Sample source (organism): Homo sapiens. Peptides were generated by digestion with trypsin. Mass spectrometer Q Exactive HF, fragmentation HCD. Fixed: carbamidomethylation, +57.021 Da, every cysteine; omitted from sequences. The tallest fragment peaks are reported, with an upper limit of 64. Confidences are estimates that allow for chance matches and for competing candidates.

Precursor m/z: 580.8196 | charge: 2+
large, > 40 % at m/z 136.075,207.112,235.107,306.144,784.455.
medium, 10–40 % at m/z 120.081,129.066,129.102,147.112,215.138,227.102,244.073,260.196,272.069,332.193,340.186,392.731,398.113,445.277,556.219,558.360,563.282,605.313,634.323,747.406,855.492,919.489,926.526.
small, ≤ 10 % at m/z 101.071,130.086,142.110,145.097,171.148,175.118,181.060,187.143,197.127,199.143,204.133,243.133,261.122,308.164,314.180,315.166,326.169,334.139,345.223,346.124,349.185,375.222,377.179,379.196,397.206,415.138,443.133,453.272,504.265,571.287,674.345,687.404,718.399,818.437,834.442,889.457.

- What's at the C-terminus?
  Lysine [K].

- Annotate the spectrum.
  imm(Q)	101.07
y1-H2O	129.10
y1-NH3	130.09
imm(Y)	136.08
y1	147.11
y2	204.13
a2	207.11
internal-EL-CO	215.14
internal-PE	227.10
b2	235.11
internal-EL	243.13
b3	306.14
y3-H2O	314.18
y3-NH3	315.17
y3	332.19
internal-PEL	340.19
a4	349.19
b4	377.18
y7 2+	392.73
y4	445.28
internal-PELI	453.27
y5	558.36
y6	687.40
y7	784.46
y8	855.49
y9	926.53

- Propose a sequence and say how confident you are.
  - AYAAPELIQGK [secure, 99%]

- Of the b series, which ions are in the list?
  b2, b3 and b4.